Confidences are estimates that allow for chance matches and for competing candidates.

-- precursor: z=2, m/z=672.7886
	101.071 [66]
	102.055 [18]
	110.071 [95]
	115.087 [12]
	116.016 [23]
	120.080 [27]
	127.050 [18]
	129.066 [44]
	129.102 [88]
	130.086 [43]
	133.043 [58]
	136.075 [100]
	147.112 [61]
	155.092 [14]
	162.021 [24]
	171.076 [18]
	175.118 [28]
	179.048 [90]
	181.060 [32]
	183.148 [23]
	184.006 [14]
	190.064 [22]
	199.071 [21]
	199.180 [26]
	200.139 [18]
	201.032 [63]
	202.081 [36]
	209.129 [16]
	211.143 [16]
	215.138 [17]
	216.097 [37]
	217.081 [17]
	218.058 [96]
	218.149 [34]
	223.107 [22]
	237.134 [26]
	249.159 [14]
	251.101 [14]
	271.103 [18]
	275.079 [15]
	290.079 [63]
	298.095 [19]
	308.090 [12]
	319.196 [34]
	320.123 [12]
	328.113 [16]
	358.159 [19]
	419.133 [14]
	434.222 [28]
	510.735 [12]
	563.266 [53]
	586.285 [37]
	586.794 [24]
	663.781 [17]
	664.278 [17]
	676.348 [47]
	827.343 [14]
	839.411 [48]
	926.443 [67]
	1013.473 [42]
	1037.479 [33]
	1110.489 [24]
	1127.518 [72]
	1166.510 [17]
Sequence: GC[+57.0215]NSSYLEDTAK (99%)
PTMs: carbamidomethylation on C2
Calculated mass: 1343.5663 Da
Mass error: -2.7 ppm
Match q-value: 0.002
Cleavage: one end was not made by the enzyme
Order taken from the database: G1-C2
Peak labels:
102.055 → imm(E)
129.102 → y1-H2O
130.086 → y1-NH3
133.043 → imm(C(cam))
136.075 → imm(Y)
147.112 → y1
190.064 → a2
200.139 → y2-H2O
218.058 → b2
218.149 → y2
319.196 → y3
358.159 → int. LED
419.133 → b4
434.222 → y4
563.266 → y5
663.781 → prec-H2O²⁺
664.278 → prec-NH3²⁺
676.348 → y6
839.411 → y7
926.443 → y8
1013.473 → y9
1110.489 → y10-NH3
1127.518 → y10

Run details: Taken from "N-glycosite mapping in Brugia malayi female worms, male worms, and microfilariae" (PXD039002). Sample source (organism): Brugia malayi. Recorded for this sample: material: microfilariae; time: microfilariae; treatment: PNGase F deglycosylation in 18O water; extract: total tryptic peptides (no enrichment). Proteolysis was carried out with trypsin. Spectra were recorded on Q Exactive using HCD fragmentation.